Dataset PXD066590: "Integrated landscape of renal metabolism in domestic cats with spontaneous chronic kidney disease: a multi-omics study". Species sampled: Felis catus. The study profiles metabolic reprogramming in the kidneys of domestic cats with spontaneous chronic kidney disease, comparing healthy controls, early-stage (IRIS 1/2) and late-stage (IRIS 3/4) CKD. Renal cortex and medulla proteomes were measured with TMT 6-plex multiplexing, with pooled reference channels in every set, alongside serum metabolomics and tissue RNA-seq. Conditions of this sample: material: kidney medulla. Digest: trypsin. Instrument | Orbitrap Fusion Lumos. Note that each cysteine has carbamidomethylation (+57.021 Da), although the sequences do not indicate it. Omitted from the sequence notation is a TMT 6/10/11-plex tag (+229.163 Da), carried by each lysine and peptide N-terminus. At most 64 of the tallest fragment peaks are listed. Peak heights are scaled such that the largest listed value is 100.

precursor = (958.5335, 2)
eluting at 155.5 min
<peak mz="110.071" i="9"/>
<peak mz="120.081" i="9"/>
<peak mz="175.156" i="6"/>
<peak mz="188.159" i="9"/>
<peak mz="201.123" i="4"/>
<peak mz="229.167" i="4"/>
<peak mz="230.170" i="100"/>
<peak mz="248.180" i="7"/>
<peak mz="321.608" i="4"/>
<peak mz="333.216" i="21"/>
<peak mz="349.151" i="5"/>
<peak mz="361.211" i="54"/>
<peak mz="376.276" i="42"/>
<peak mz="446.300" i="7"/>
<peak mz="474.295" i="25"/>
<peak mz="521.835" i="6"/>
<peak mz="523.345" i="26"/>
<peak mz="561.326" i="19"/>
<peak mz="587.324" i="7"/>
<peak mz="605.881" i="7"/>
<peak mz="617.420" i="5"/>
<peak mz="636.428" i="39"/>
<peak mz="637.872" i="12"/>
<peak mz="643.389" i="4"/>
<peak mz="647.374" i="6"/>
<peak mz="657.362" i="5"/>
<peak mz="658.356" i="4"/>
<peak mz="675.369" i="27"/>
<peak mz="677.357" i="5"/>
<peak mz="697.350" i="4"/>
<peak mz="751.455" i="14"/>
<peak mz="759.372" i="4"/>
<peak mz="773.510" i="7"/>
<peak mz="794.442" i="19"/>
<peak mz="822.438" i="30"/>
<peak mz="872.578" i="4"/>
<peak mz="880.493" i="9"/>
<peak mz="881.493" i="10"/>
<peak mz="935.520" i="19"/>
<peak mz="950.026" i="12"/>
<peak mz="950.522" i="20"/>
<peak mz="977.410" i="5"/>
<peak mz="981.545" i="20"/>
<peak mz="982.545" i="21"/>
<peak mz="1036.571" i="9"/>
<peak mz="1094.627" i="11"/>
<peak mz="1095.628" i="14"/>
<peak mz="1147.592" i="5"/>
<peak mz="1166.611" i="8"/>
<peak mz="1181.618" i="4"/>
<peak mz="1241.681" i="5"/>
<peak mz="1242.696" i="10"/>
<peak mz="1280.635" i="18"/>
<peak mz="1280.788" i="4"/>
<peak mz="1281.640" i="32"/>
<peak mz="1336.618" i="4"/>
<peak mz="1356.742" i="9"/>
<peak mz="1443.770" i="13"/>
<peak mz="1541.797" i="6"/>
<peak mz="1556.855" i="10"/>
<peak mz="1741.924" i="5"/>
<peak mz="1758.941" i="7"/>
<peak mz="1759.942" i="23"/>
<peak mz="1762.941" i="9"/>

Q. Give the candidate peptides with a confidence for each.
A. MLSNFLTEDLFK
Match confidence: high

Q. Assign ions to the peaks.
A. 376.276 (y1+) | 523.345 (y2+) | 636.428 (y3+) | 751.455 (y4+) | 880.493 (y5+) | 981.545 (y6+) | 1094.627 (y7+) | 361.211 (b1+) | 474.295 (b2+) | 561.326 (b3+) | 675.369 (b4+) | 822.438 (b5+) | 935.520 (b6+) | 1036.571 (b7+) | 1280.635 (b9+) | 657.362 (b4-H2O+) | 1147.592 (b8-H2O+) | 333.216 (a1+) | 446.300 (a2+) | 647.374 (a4+) | 794.442 (a5+) | 950.026 (precursor-NH3++) | 201.123 (int LS) | 349.151 (int SNF) | 120.081 (imm(F)) | 230.170 (cleaved tag) | 881.493 (y5+ isotope) | 950.522 (precursor-NH3++ isotope) | 982.545 (y6+ isotope) | 1095.628 (y7+ isotope)